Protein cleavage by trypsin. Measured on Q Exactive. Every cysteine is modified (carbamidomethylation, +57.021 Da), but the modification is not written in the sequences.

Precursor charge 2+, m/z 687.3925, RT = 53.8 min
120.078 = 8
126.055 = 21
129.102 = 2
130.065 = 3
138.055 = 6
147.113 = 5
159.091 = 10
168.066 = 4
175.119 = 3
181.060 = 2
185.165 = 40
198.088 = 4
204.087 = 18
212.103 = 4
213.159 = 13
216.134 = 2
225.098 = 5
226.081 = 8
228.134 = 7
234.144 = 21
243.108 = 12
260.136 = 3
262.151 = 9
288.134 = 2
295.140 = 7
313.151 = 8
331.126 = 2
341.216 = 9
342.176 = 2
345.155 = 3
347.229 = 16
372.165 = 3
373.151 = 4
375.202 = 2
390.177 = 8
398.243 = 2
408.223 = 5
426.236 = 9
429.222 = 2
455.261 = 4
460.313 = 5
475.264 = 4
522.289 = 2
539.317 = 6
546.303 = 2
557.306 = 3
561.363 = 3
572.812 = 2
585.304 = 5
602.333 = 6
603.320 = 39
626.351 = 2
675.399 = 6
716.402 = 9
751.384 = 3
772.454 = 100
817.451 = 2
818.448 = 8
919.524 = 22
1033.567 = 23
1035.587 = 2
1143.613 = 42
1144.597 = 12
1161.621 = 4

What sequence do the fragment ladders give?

The precursor is at m/z 687.3925, its charge is 2+, and its neutral mass is 1372.770 Da.

y-ion series, C-terminus onward, starting at 19.018 (water plus a proton):
y1 147.113: +128.095 = K
y2 234.144: +87.031 = S
y3 347.229: +113.085 = L/I
y4 460.313: +113.084 = L/I
y5 561.363: +101.050 = T
y6 675.399: +114.036 = N
y7 772.454: +97.055 = P
y8 919.524: +147.070 = F
y9 1033.567: +114.043 = N
y10 1161.621: +128.054 = Q
From: last y ion; to: whole peptide (MH+); difference: 212.16 = a gap (could be L/I + V, in either order)

b fragments, read from the N-terminus, starting with one proton (1.007):
b2 213.159: +212.152 = a gap (could be L/I + V, in either order)
b3 341.216: +128.057 = Q
b4 455.261: +114.045 = N
b5 602.333: +147.072 = F

Sequence with mass gaps: <gap 212.152>QNFPNTLLSK. L is written for L/I.

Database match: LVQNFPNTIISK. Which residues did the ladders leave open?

- LV: calculated 212.152, observed 212.152
Calculated mass 1372.771 Da; observed 1372.770 Da.

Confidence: 0.99
Matched peaks: 129.10 = y(1)-H2O | 147.11 = y(1) | 185.17 = a(2) | 212.10 = int(PN) | 213.16 = b(2) | 216.13 = y(2)-H2O | 228.13 = int(VQ) | 234.14 = y(2) | 243.11 = int(QN) | 295.14 = int(PNT-H2O) | 313.15 = int(PNT) | 341.22 = b(3) | 342.18 = int(VQN) | 347.23 = y(3) | 390.18 = int(QNF) | 426.24 = int(PNTI) | 455.26 = b(4) | 460.31 = y(4) | 539.32 = int(PNTII) | 561.36 = y(5) | 585.30 = b(5)-NH3 | 602.33 = b(5) | 626.35 = int(PNTIIS) | 675.40 = y(6) | 772.45 = y(7) | 919.52 = y(8) | 1033.57 = y(9) | 1143.61 = y(10)-H2O | 1144.60 = y(10)-NH3 | 1161.62 = y(10)